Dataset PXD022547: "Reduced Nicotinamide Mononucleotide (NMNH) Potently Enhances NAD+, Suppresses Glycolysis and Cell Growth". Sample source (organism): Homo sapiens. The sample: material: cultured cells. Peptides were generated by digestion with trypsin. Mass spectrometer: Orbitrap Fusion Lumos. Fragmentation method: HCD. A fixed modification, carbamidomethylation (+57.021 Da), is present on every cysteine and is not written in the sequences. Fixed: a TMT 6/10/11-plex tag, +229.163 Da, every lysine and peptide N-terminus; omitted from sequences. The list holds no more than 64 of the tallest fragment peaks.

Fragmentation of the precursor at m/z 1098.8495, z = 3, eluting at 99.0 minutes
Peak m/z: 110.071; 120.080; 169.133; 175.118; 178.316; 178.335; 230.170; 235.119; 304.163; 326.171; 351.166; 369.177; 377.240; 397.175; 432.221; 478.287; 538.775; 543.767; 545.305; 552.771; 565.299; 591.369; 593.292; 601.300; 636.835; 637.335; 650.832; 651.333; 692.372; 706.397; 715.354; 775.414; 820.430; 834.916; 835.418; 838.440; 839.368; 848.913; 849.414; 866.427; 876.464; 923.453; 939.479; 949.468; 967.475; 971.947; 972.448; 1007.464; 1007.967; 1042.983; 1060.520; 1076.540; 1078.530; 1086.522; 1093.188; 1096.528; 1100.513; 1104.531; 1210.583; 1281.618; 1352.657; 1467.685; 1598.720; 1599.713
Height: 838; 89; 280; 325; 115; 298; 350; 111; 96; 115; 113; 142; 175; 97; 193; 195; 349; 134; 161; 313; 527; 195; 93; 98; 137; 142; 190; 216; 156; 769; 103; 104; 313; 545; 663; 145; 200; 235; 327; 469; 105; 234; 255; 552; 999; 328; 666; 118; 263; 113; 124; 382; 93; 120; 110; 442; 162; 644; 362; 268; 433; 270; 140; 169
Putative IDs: {"FTLDCTHPVED(-18.01)GIMDAANFEQFLQER": "favoured, 80%"}
Observed mass: 3293.527 Da
Fragment ions: 175.118 y1; 304.163 y2; 432.221 y3; 545.305 y4; 692.372 y5; 820.430 y6; 949.468 y7; 1210.583 y9; 1281.618 y10; 1352.657 y11; 1467.685 y12; 1598.720 y13; 377.240 b1; 478.287 b2; 591.369 b3; 706.397 b4; 866.427 b5; 967.475 b6; 1104.531 b7; 552.771 b7++; 601.300 b8++; 650.832 b9++; 715.354 b10++; 848.913 b13++; 971.947 b15++; 1007.464 b16++; 1042.983 b17++; 1078.530 y8-H2O; 1086.522 b7-H2O; 543.767 b7-H2O++; 939.479 a6; 1076.540 a7; 235.119 HP internal; 326.171 PVE internal; 593.292 PVED(-18.01)GI internal; 110.071 Imm-H; 120.080 Imm-F; 230.170 intact tag; 651.333 b9++ isotope; 849.414 b13++ isotope; 972.448 b15++ isotope; 1007.967 b16++ isotope; 1599.713 y13 isotope